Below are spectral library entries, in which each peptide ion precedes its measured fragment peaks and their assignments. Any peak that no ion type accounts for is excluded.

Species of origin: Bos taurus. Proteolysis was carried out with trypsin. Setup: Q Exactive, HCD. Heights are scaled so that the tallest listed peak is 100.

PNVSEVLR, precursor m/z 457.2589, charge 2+
175.119 21 y_1
184.108 21 a_2
194.092 4 b_2-H2O
195.076 7 b_2-NH3
212.103 99 b_2
271.177 6 y_2-NH3
283.176 4 a_3
288.202 7 y_2
293.161 4 b_3-H2O
294.144 18 b_3-NH3
311.173 17 b_3
380.192 9 b_4-H2O
381.177 5 b_4-NH3
387.270 15 y_3
516.313 20 y_4
603.346 90 y_5
609.282 5 b_6-NH3
702.415 78 y_6
799.436 15 y_7-NH3
816.457 100 y_7
Posterior probability: 99%

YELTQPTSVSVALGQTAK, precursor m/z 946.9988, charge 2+
147.112 8 y_1
265.117 5 a_2
293.113 35 b_2
325.188 7 internal-LTQ-H2O
343.197 7 internal-LTQ
406.194 16 b_3
489.231 8 b_4-H2O
504.277 12 y_5
507.242 10 b_4
629.846 9 y_13 2+
635.297 7 b_5
684.877 5 y_14-H2O 2+
688.394 8 y_7
874.495 20 y_9
1060.580 6 y_11
1258.700 100 y_13
1386.758 8 y_14
1487.800 5 y_15
Posterior probability: 99%